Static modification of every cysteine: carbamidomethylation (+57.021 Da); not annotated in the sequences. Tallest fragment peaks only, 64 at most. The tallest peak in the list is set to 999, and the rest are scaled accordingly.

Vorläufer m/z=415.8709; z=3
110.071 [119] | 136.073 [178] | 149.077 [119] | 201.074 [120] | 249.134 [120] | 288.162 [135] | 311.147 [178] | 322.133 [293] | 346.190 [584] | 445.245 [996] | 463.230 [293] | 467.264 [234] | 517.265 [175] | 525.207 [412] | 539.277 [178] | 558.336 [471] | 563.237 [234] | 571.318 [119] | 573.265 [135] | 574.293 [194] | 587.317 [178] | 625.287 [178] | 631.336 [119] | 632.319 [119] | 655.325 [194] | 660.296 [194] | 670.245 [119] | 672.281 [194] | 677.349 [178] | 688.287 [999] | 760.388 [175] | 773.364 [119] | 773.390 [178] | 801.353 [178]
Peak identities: 110.071 is immonium H, 136.073 is immonium Y, 346.190 is y3, 445.245 is y4, 525.207 is b5, 558.336 is y5, 670.245 is b6-H2O, 801.353 is b7
ID: SHGQDYLVGNR
Estimated confidence: 90%
Explained intensity: 36%; Bond coverage: 4 of 10; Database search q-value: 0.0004; Measured neutral mass: 1244.591 Da; Residues whose order the peaks leave open: S1-D5, G9-R11

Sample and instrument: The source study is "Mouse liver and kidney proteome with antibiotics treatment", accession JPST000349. Sample organism: Mus musculus. Sample details: material: liver. Peptides were generated by digestion with trypsin. Mass spectrometer used: TripleTOF 5600.